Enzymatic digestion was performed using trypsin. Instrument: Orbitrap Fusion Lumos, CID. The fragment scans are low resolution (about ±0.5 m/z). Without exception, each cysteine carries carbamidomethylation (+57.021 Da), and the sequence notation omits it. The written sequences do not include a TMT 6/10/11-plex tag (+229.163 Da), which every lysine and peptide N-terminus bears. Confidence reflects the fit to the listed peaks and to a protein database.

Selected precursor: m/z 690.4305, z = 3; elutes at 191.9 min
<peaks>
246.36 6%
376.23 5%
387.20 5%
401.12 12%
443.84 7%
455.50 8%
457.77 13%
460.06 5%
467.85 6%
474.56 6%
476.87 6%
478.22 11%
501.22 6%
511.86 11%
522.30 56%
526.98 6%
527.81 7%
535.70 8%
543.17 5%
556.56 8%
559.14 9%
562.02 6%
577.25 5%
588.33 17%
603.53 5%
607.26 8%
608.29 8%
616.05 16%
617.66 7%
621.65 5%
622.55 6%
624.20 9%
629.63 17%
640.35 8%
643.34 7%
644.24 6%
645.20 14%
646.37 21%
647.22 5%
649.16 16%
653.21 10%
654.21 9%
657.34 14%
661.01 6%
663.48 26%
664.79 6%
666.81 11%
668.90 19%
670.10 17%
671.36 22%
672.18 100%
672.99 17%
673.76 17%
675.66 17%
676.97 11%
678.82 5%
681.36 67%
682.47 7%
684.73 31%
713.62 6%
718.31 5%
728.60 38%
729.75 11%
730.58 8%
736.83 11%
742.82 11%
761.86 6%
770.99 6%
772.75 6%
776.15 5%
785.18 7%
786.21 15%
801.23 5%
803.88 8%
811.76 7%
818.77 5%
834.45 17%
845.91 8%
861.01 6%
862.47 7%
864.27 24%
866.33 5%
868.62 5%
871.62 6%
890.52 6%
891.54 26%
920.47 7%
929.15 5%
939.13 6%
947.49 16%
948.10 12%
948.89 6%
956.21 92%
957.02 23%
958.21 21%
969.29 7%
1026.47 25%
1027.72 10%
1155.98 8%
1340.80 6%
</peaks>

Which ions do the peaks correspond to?
501.22 y4, 1026.47 y9, 864.27 y13 2+, 457.77 b4 2+, 522.30 b5 2+ +E, 671.36 b8 2+ +GLQ, 785.18 b10 2+ +NL, 834.45 b11 2+ +V, 891.54 b12 2+ +N, 948.10 b13 2+ +L, 728.60 b9 2+ or y6, 684.73 prec-H2O 3+

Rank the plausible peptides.
LTKIEGLQNLVNLR (0.99)